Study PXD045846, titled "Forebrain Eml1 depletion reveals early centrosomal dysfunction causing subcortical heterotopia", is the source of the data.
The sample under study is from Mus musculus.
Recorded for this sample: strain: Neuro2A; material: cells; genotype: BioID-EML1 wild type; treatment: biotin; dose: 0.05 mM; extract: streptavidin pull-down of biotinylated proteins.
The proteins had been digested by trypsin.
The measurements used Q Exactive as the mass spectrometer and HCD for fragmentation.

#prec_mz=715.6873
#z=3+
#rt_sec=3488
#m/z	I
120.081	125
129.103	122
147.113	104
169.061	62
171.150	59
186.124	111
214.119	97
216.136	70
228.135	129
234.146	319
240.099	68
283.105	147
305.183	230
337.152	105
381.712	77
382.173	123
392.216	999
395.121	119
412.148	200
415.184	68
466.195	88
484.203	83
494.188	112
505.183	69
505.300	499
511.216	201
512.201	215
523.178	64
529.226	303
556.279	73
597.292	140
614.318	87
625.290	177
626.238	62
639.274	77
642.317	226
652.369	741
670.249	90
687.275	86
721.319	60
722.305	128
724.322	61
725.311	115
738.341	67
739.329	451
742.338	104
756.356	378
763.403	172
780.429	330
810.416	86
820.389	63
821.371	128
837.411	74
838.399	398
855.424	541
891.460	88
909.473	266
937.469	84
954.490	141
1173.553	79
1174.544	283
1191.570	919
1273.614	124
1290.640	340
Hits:
1. LGEDNINVVE[Dehydrated]GNEQFISASK (85%)
Calculated mass: 2144.0386 Da | Bonds covered: 14 of 19 | Protein match: Serine protease 1 (PRSS1, P00760) | Location: 73-92 | Protein's organism: Bos taurus | Order taken from the database: L1-D4, E10-N12
Interpreted peaks: y(4) 392.216, y(11) 1191.570, y(6) 652.369, b(8) 855.424, y(5) 505.300, b(7)-NH3 739.329, b(8)-NH3 838.399, b(7) 756.356, y(12) 1290.640, y(7) 780.429, y(2) 234.146, b(5) 529.226, y(11)-NH3 1174.544, y(8) 909.473, y(3) 305.183, b(6) 642.317, b(5)-NH3 512.201, b(5)-H2O 511.216, E[Dehydrated]GNE internal 412.148, b(6)-NH3 625.290, y(7)-NH3 763.403, E[Dehydrated]GN internal 283.105, b(9) 954.490, NI internal 228.135, imm F 120.081, y(12)-NH3 1273.614, VE[Dehydrated]GN internal 382.173, y(1)-H2O 129.103, NV-CO internal 186.124, y(1) 147.113, NV internal 214.119, y(8)-H2O 891.460, a(6) 614.318, b(9)-NH3 937.469, y(11)-H2O 1173.553, y(7)-H2O²⁺ 381.712, b(8)-H2O 837.411, y(2)-H2O 216.136, b(4) 415.184, b(7)-H2O 738.341, E[Dehydrated]G internal 169.061